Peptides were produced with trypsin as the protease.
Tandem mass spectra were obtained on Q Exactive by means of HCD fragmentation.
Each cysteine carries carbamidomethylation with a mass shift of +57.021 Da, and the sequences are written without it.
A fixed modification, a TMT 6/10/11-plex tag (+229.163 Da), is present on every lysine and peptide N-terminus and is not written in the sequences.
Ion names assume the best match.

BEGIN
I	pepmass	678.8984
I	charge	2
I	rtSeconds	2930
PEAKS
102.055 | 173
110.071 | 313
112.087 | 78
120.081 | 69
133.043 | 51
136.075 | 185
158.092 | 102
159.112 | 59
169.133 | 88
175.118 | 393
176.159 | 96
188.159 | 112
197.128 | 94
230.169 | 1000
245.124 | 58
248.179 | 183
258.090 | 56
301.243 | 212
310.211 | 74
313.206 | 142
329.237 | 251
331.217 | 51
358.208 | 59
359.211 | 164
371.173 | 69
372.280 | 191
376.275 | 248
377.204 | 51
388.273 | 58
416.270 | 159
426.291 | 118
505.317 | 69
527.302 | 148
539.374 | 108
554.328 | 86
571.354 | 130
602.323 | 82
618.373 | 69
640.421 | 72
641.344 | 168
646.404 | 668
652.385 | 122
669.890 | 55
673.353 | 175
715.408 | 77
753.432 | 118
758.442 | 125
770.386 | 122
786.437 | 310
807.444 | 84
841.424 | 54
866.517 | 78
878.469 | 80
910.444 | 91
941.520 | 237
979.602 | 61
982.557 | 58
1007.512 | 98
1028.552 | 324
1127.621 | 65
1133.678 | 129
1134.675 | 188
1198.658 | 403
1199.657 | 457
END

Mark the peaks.
112.087 [Imm-R-NH3], 133.043 [Imm-C(cam)], 158.092 [y1-NH3], 175.118 [y1], 230.169 [intact tag], 245.124 [y2-NH3], 301.243 [a1], 310.211 [internal LPV], 329.237 [b1], 358.208 [y3-NH3], 371.173 [internal PCL], 388.273 [a2], 416.270 [b2], 554.328 [y5-NH3], 571.354 [y5], 669.890 [parent-H2O 2+], 673.353 [b4], 758.442 [a5], 786.437 [b5], 941.520 [y8], 982.557 [b7], 1028.552 [y9]

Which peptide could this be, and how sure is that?
VSPCLPVLSR (99%)

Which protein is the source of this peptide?
Importin subunit alpha-7 (KPNA6, O60684), residues 250 to 259.